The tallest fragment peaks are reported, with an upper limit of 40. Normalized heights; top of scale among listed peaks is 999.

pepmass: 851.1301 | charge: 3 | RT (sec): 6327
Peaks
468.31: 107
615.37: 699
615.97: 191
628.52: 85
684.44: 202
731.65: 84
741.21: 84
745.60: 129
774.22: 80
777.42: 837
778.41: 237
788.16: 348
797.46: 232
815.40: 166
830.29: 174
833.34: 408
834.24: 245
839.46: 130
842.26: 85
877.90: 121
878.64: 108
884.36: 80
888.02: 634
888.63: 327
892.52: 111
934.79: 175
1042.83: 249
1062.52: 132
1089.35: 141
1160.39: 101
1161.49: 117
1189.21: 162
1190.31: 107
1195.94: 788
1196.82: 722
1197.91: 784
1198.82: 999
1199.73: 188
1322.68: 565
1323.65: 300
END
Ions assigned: 777.42 (y6), 892.52 (y7), 1062.52 (y9), 1322.68 (y11), 877.90 (y12 2+), 934.79 (y13 2+), 1042.83 (y15 2+), 468.31 (b1), 684.44 (b3), 797.46 (b4), 615.37 (b5 2+), 745.60 (b7 2+), 774.22 (b8 2+), 888.02 (b10 2+), 1089.35 (b13 2+), 1189.21 (b15 2+), 778.41 (y6 M+1), 1323.65 (y11 M+1)
What it could be:
1. [TMTpro]-YSEIK[TMTpro]PYGLDWSELSR (very high, 99%)
Modified residues: a TMTpro tag on the N-terminus and a TMTpro tag on K5; Formula: C105[13C]14H181N23[15N]4O34; Error: +2.7 ppm; Explained intensity: 45%; Bonds covered: 10 of 15; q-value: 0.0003; Protein match: RCG46046 (Astn1, A6ID38); Position in protein: 1263-1278; Precursor neutral mass: 2550.368 Da; Order taken from the database: S2-E3, P6-Y7, W11-E13, L14-S15

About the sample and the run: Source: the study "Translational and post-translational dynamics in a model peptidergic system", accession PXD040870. The sample derives from Rattus norvegicus. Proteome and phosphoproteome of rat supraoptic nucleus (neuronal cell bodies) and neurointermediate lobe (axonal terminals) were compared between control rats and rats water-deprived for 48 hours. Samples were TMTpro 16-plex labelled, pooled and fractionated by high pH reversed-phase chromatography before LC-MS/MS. The sample: strain: Sprague Dawley; material: supraoptic nucleus (neuronal cell bodies); group: treatments mixed within TMT plex: control and 48 h water deprivation; fraction: 12. Proteins were proteolysed with trypsin. For these measurements the instrument was Orbitrap Fusion Lumos and fragmentation was done by CID. Fragment masses are of low resolution, good to about 0.5 m/z.